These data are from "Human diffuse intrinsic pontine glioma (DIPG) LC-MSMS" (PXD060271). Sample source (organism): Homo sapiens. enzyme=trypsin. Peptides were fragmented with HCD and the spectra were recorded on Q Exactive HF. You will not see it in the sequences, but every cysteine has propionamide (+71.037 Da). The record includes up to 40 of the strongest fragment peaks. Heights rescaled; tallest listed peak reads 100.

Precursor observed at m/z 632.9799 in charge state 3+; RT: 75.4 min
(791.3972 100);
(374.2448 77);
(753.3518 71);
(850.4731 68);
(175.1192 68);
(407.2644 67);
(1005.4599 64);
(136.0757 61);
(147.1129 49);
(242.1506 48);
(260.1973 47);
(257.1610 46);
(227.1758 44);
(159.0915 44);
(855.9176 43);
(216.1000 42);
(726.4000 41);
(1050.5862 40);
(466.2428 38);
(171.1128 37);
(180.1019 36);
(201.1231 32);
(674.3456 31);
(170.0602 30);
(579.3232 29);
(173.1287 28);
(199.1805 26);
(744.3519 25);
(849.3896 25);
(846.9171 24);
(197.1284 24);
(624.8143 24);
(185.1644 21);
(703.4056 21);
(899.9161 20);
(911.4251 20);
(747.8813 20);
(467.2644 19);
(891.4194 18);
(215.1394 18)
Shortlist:
1. LGALGPAGDM(ox)NGTFLYQR [fairly high, 90%]
2. WESFVEETLTETNRR [very low, 5%]
More than one peptide fits the precursor and some of the fragments.
Mods: oxidation on M10
Formula: C83H129N23O26S
Precursor error: -1.1 ppm
Intensity explained: 20%
Backbone bonds with an ion: 6 of 17
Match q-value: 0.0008
From protein: NHS-like protein 1 (NHSL1, Q5SYE7)
Residues: 345-362
Taxon: Homo sapiens
Precursor neutral mass: 1895.918 Da
Labelled peaks for the leading candidate: 136.08 [imm(Y)] | 171.11 [b2] | 175.12 [y1] | 242.15 [b3] | 466.24 [y3] | 579.32 [y4] | 726.40 [y5]